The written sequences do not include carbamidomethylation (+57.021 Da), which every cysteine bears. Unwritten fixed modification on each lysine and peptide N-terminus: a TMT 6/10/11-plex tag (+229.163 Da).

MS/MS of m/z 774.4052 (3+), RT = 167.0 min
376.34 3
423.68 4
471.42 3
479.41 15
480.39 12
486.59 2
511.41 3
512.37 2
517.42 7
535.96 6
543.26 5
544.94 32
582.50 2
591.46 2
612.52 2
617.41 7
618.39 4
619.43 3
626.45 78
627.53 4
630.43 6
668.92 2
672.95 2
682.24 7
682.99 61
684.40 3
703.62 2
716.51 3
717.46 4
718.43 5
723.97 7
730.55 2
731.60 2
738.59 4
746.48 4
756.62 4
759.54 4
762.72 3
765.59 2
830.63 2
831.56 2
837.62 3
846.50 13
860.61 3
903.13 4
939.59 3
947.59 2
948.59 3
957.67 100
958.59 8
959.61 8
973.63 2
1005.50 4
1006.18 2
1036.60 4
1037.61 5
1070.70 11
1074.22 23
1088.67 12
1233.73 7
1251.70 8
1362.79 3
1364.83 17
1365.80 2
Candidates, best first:
- VAASCGAIQ(deam)YIPTELDQVR - 99%
Theoretical neutral mass: 2320.1936 Da | Error: +0.1 ppm | Bond coverage: 12 of 18 | Protein match: Eukaryotic translation initiation factor 3 subunit M (EIF3M, Q7L2H7) | Protein's organism: Homo sapiens | Observed mass: 2320.194 Da | Order taken from the database: V1-A3, S4-C5, G6-A7, D16-V18
Interpreted peaks: 517.42: y4, 630.43: y5, 759.54: y6, 860.61: y7, 957.67: y8, 479.41: y8^2, 1070.70: y9, 1362.79: y11, 738.59: y12^2, 471.42: b3, 718.43: b5, 846.50: b7, 1088.67: b9, 544.94: b9^2, 1251.70: b10, 626.45: b10^2, 1364.83: b11, 682.99: b11^2, 903.13: b15^2, 1074.22: b18^2, 939.59: y8-18, 958.59: y8 isotope, 1365.80: b11 isotope

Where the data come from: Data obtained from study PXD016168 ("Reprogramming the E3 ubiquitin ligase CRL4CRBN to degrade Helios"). The origin of the sample is Homo sapiens. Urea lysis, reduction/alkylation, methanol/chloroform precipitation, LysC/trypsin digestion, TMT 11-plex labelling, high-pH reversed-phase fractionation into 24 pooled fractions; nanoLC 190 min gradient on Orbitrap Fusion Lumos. Sample details: run type: fraction series; strain: Jurkat; material: cells; health: T-cell acute lymphoblastic leukemia cell line; time: 4 hours; tmt channels: vehicle (DMSO) x3, ALV1 1 µM, ALV2 1 µM; fraction: 12. Digestion was done with trypsin. The fragmentation method was CID, and the measurements were made on Orbitrap Fusion Lumos. MS2 resolution: low (0.5 m/z tolerance).